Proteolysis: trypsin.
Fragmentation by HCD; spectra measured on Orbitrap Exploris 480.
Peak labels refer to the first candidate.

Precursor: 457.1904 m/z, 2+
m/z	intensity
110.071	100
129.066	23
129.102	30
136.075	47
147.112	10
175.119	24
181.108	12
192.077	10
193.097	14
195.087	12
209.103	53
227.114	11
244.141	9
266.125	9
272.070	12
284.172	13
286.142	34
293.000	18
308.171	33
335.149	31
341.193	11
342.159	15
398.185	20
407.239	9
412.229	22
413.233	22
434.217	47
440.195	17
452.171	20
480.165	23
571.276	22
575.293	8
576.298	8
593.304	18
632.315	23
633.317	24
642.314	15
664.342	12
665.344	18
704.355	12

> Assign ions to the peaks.
110.071  H immonium
175.119  y1
272.070  b2
286.142  y4^2
308.171  int AHV
335.149  y2
434.217  y3
452.171  a4
480.165  b4
571.276  y4
642.314  y5

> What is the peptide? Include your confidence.
(pyro)-QC(cam)AHVC(cam)R (confidence 0.99)

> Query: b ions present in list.
b2 and b4.

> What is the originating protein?
Knottins-like domain-containing protein (LOC100306228, I1K554, Glycine max), residues 46 to 52.

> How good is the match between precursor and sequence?
-3.5 ppm, based on a calculated m/z of 457.1920.